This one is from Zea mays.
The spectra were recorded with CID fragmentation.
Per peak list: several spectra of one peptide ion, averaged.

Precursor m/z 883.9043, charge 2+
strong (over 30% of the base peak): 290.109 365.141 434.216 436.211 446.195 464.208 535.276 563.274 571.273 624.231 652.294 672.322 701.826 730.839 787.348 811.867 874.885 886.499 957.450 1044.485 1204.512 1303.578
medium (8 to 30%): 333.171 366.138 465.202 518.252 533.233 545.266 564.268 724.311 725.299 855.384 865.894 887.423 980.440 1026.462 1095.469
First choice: GSYGVVC(cam)SAVDTHTGEK 99%
Theoretical neutral mass: 1765.7941 Da; Bond coverage: 12 of 16; Residues whose order the peaks leave open: Y3-G4, A9-V10, G15-K17
Fragment assignments: 1044.485 [y10], 1204.512 [y11], 464.208 [b5], 811.867 [y15²⁺], 436.211 [a5], 787.348 [y7], 563.274 [b6], 1303.578 [y12], 652.294 [y12²⁺], 957.450 [y9], 672.322 [y6], 290.109 [b3-H2O], 535.276 [a6], 571.273 [y5], 874.885 [parent-H2O²⁺], 446.195 [b5-H2O], 434.216 [y4], 701.826 [y13²⁺], 365.141 [b4], 545.266 [b6-H2O], 333.171 [y3], 1095.469 [b11], 564.268 [b6+i], 980.440 [b10], 855.384 [y16²⁺], 1026.462 [y10-H2O]